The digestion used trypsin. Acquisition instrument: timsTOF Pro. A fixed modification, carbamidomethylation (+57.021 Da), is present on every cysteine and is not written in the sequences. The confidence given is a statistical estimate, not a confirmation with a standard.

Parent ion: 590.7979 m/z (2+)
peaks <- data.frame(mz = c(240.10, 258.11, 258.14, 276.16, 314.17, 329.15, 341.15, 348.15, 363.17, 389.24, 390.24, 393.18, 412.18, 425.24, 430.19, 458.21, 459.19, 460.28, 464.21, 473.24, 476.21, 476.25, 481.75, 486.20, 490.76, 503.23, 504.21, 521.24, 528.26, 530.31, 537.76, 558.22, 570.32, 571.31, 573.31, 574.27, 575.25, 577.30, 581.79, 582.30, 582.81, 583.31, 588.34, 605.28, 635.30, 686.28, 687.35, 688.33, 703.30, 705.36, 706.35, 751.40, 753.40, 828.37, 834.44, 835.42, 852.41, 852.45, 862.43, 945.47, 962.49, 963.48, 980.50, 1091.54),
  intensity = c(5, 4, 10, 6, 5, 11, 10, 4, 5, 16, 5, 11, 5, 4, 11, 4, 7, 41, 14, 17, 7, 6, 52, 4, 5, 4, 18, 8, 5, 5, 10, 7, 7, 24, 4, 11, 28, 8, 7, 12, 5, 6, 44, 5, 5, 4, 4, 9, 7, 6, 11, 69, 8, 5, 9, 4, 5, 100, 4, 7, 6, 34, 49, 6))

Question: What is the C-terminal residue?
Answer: Lysine, i.e. K.

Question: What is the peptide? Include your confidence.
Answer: AEQTYQALEK - high

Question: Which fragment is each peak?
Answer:
276.16: y2
389.24: y3
460.28: y4
588.34: y5
751.40: y6
852.45: y7
980.50: y8
490.76: y8^2
329.15: b3
430.19: b4
258.14: y2-18
570.32: y5-18
571.31: y5-17
834.44: y7-18
835.42: y7-17
962.49: y8-18
963.48: y8-17
481.75: y8-18^2
1091.54: y9-18
412.18: b4-18
575.25: b5-18
703.30: b6-18
581.79: prec-18^2
240.10: int. EQ-18
258.11: int. EQ
314.17: int. ALE
363.17: int. YQA
393.18: int. QTY
464.21: int. TYQA
521.24: int. QTYQ

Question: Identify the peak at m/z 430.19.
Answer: The ion b4 accounts for m/z 430.19: the first 4 residues (AEQT), charge 1+.

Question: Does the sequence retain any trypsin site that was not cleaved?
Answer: None were missed.